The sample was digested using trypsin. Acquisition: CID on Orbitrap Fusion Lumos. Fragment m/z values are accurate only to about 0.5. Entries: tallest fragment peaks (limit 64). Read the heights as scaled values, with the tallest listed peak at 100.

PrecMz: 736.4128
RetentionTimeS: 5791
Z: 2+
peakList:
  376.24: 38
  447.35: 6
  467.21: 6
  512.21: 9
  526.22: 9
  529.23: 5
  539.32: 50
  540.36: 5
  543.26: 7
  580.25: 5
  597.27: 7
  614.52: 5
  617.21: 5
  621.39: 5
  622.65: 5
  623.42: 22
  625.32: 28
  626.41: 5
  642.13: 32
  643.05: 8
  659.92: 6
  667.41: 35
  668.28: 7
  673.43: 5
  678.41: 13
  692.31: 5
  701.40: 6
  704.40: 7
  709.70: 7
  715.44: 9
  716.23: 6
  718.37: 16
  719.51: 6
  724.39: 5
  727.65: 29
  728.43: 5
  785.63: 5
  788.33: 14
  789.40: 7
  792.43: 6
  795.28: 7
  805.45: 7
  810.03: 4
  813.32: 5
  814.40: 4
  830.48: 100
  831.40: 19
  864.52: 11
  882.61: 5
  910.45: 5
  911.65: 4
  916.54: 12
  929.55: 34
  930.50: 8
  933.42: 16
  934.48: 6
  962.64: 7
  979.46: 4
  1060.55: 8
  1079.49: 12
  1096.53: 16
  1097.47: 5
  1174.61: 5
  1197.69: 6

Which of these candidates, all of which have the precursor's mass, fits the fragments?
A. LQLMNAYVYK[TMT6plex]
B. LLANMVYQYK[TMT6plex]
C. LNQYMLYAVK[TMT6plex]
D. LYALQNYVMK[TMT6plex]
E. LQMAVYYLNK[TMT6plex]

Selected: B, LLANMVYQYK[TMT6plex]. Looking at matched b and y ions, we get 4 for A, 13 for B, 4 for C, 2 for D and 4 for E.

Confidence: 0.99
Explained peaks:
  830.48 y(4)
  539.32 y(2)
  376.24 y(1)
  667.41 y(3)
  929.55 y(5)
  727.65 precursor-H2O 2+
  625.32 b(6)-NH3
  623.42 y(8) 2+
  831.40 y(4) 13C
  1096.53 b(9)
  933.42 b(8)
  788.33 b(7)-NH3
  1079.49 b(9)-NH3
  526.22 b(5)-NH3
  930.50 y(5) 13C
  1060.55 y(6)
  668.28 y(3) 13C
  543.26 b(5)
  789.40 b(7)-NH3 13C
  805.45 b(7)
  934.48 b(8) 13C
  1097.47 b(9) 13C
  813.32 y(4)-NH3
  626.41 b(6)-NH3 13C
  1174.61 y(7)
  540.36 y(2) 13C